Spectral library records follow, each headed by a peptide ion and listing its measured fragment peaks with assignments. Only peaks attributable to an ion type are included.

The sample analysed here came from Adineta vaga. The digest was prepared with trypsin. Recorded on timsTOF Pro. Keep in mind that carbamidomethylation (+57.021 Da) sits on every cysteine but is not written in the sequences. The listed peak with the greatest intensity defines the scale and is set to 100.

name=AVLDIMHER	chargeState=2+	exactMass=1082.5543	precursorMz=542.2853
         m/z       height   Annotation
     304.162            3           y2
     328.185            4     int. VLD
     424.190            9       y3-NH3
     441.221           15           y3
     457.233            5         y7²⁺
     497.222            4    int. DIMH
     506.764            7         y8²⁺
     533.778            3      p-NH3²⁺
     572.263           63           y4
     685.347           65           y5
     783.351           15       y6-NH3
     800.371          100           y6
     896.430            7       y7-NH3
     913.458           70           y7
Confidence: 99%

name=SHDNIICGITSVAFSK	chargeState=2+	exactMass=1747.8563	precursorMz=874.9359
         m/z       height   Annotation
     340.125           33           b3
     381.215           18           y3
     405.216           12    int. SVAF
     452.253           39           y4
     454.168           55           b4
     539.263           37           a5
     551.316           17           y5
     567.253          100           b5
     638.356           19           y6
     639.350           18    y12-H2O²⁺
     662.327           12       b6-H2O
     680.338           49           b6
     739.402           41           y7
     831.425           11        y15²⁺
     831.924           12      y15²⁺+i
     866.425           17      p-NH3²⁺
    1010.464           21           b9
    1069.539           87          y10
    1182.623           49          y11
Confidence: 99%

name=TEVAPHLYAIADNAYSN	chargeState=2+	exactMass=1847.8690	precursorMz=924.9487
         m/z       height   Annotation
     220.096            6           y2
     231.101            6           b2
     251.103            6      int. YS
     301.117            9     int. ADN
     330.168            9           b3
     383.159           35           y3
     401.204           10           b4
     454.196            8           y4
     551.215            8       y5-NH3
     568.237           11           y5
     583.811            6        b11²⁺
     641.330           17        b12²⁺
     683.266            8           y6
     698.350           52        b13²⁺
     724.866            6    b14-H2O²⁺
     725.365           11    b14-NH3²⁺
     725.863           15  b14-NH3²⁺+i
     733.868          100        b14²⁺
     737.277            7       y7-NH3
     748.400           20           b7
     754.303           30           y7
     801.396           12    y15-NH3²⁺
     806.888           12    b15-NH3²⁺
     809.898            9        y15²⁺
     815.399           18        b15²⁺
     849.911            9    b16-H2O²⁺
     850.412           13    b16-NH3²⁺
     858.916           18        b16²⁺
     859.423           24      b16²⁺+i
     911.463           16           b8
     915.931           17      p-H2O²⁺
     916.428           32      p-NH3²⁺
     938.424            6           y9
     982.498           21           b9
    1095.586           42          b10
    1101.474            6          y10
    1166.618           17          b11
    1281.645           13          b12
    1466.730           16          b14
Confidence: 99%

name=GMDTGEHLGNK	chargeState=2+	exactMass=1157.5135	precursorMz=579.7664
         m/z       height   Annotation
     304.097           16           b3
     551.260           30        y10²⁺
     568.319           34           y5
     570.760           16      p-H2O²⁺
     697.367           16           y6
     700.277           12           a7
     710.267           11       b7-H2O
     728.262           11           b7
     737.365           13       y7-NH3
     754.387           91           y7
     841.348           21           b8
     855.435           76           y8
     898.378           11           b9
     952.452           19       y9-H2O
     953.436           26       y9-NH3
     970.457          100           y9
    1012.428           12          b10
Confidence: 99%